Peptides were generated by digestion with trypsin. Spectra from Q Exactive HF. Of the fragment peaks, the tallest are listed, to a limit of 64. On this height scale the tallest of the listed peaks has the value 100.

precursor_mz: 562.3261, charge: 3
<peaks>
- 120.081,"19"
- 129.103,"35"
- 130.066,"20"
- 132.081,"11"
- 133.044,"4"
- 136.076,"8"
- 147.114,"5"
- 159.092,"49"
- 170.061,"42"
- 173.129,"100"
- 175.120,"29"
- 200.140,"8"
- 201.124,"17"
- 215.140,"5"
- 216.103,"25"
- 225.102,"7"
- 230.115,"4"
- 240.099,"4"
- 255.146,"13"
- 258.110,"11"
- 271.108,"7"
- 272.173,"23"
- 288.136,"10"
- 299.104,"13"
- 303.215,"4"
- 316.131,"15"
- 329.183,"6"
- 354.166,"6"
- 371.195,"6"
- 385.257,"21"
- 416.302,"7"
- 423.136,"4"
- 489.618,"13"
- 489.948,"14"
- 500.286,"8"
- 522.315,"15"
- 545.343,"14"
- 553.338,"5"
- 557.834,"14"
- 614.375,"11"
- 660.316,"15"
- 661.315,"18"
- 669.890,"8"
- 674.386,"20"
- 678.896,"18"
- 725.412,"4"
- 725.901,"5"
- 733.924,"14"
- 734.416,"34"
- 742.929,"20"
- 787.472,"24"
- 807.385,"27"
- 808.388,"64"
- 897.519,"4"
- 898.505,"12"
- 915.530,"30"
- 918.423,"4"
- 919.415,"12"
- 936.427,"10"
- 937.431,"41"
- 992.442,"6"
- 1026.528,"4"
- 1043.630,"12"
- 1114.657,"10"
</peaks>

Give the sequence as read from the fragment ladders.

The precursor ion (m/z 562.3261, charge 3+) has a neutral mass of 1683.956 Da.

From the C-terminus, the y series, with water plus one proton (19.018) as its origin:
y1 175.120: +156.102 = R
y2 303.215: +128.095 = K
y3 416.302: +113.087 = L/I
y4 545.343: +129.041 = E
y5 674.386: +129.043 = E
y6 787.472: +113.086 = L/I
y7 915.530: +128.058 = Q
y8 1043.630: +128.100 = K
y9 1114.657: +71.027 = A
Spacing between the final y ion and MH+: 570.31 = a gap of unknown composition

b fragments, read from the N-terminus, starting with one proton (1.007):
b2 201.124: +200.117 = maybe L/I + S, or T + V; order not shown
b3 329.183: +128.059 = Q
b? 898.505: +569.322 = a gap of unknown composition

Joining the ladders at b 329.183 and y 1114.657: 242.13 = maybe E + L/I, or K + N; order not shown

Reading, N- to C-terminus: <gap 200.117>Q<gap 242.13>AKQLEELKR (unresolved stretches are given as masses). L = Leu or Ile.

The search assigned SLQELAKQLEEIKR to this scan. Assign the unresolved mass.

200.117 Da is SL, whose residues add up to 200.116.
242.13 Da is EL, whose residues add up to 242.127.
The peptide's calculated mass is 1683.952 Da.

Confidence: 99%
Peak annotations:
173.13  a2+
175.12  y1+
200.14  y3-NH3++
201.12  b2+
230.12  QE-CO internal
240.10  QE-H2O internal
258.11  QE internal
303.22  y2+
329.18  b3+
371.20  LQE internal
416.30  y3+
522.32  y8++
545.34  y4+
557.83  y9++
614.38  y10++
669.89  y11-H2O++
674.39  y5+
678.90  y11++
733.92  y12-H2O++
734.42  y12-NH3++
742.93  y12++
787.47  y6+
897.52  y7-H2O+
898.51  b8+
915.53  y7+
1043.63  y8+
1114.66  y9+